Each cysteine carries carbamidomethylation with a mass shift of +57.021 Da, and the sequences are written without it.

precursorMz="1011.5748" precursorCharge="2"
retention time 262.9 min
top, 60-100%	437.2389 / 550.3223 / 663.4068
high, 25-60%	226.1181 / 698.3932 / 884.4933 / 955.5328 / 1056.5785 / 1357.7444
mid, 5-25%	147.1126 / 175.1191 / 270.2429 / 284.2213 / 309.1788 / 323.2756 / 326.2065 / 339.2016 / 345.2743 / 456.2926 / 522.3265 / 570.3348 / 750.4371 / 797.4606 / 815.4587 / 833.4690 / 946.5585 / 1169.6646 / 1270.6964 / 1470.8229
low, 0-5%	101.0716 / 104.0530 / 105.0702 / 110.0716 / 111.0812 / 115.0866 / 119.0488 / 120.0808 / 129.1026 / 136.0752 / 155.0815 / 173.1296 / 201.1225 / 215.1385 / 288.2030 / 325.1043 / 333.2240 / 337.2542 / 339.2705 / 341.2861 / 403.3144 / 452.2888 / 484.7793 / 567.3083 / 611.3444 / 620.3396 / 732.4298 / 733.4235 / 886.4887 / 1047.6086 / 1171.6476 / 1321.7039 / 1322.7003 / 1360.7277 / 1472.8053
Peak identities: y1 = 175.1191 | y2 = 288.2030 | y4 = 456.2926 | y5 = 570.3348 | y6 = 698.3932 | y7 = 797.4606 | y8 = 884.4933 | y9 = 955.5328 | y10 = 1056.5785 | y11 = 1169.6646 | y12 = 1270.6964 | y13 = 1357.7444 | y14 = 1470.8229 | Imm-Q = 101.0716
Putative peptide: VLPQ(+0.98)LISTITASVQNPALR, probability 75% / VLPQLISTITASVQNPALR with an M+1 precursor, probability 15%
A deamidated peptide is hard to tell from a heavier isotope of the unmodified one.
From protein: Stalled ribosome sensor GCN1 (GCN1, Q92616) | Taxon: Homo sapiens

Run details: The sample analysed here came from Homo sapiens. The sample: material: cell line; strain: TYKNUCP. Proteins were proteolysed with trypsin. Fragmentation = HCD.